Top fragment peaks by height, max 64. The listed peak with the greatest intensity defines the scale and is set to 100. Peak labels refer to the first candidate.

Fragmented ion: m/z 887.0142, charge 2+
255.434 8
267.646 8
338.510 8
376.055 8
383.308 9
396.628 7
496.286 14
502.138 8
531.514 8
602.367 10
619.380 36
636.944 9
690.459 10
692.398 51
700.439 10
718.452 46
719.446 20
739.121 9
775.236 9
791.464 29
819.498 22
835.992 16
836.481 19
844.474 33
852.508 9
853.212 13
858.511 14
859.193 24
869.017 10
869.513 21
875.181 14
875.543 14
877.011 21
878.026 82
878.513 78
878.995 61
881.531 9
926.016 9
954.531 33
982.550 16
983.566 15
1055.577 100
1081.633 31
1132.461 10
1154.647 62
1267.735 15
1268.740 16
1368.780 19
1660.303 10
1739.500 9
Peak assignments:
  692.398 y6
  791.464 y7 +V
  954.531 y8 +Y
  1055.577 y9 +T
  1154.647 y10 +V
  1267.735 y11 +L
  1368.780 y12 +T
  619.380 b5
  718.452 b6 +V
  819.498 b7 +T
  982.550 b8 +Y
  1081.633 b9 +V
  700.439 b6-18
  690.459 a6
  878.513 prec-17^2
  1268.740 y11 iso1
Peptide candidates:
1. KLYTLVTYVPVTTFK (prob. 0.99)
Mods: none; Molecular formula: C87H137N17O22; Calculated mass: 1772.0124 Da; Precursor mass error: +0.8 ppm; Matched intensity: 51%; Cleavages seen: 7 of 14; Stretches of unproven order: K1-Y3, P10-K15

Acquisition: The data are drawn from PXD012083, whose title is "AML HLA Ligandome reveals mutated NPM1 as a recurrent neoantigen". Sample organism: Homo sapiens. Recorded for this sample: material: peripheral blood mononuclear cells; clinical group: acute myeloid leukemia; extract: HLA-bound peptides (immunoprecipitation). A protease was not used on the sample before the peptides were measured. How were the ions fragmented? By CID.